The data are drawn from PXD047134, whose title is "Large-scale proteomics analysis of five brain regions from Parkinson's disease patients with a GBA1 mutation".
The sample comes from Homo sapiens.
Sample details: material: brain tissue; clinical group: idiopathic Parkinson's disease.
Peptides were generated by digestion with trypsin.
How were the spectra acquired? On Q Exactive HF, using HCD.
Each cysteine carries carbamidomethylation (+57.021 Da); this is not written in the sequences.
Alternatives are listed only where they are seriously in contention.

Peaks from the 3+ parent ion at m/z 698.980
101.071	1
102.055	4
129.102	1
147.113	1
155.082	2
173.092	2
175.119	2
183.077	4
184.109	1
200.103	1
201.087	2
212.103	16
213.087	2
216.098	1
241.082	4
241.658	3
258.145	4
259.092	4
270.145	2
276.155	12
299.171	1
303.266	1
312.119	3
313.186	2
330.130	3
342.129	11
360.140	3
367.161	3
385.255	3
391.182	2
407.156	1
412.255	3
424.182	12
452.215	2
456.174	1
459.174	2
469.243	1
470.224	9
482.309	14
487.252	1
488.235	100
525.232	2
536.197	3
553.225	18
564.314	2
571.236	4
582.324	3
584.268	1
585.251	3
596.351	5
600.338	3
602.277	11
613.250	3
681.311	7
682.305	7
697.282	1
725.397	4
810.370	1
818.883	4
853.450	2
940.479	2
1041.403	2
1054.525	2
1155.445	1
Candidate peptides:
1. EAEEPGPDSENSQENPPLR | confident
Mods: none
Calculated monoisotopic mass: 2093.9138 Da
Matched intensity: 21%
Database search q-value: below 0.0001
Protein: MAP kinase-activating death domain protein (MADD, Q8WXG6)
Measured neutral mass: 2093.918 Da
Ion assignments: 175.119 [y1], 385.255 [y3], 482.309 [y4], 241.658 [y4²⁺], 596.351 [y5], 725.397 [y6], 853.450 [y7], 940.479 [y8], 1054.525 [y9], 818.883 [y15²⁺], 201.087 [b2], 330.130 [b3], 459.174 [b4], 613.250 [b6], 1041.403 [b10], 1155.445 [b11], 810.370 [y15-NH3²⁺], 183.077 [b2-H2O], 312.119 [b3-H2O], 102.055 [a1], 173.092 [a2], 585.251 [a6], 101.071 [imm. Q]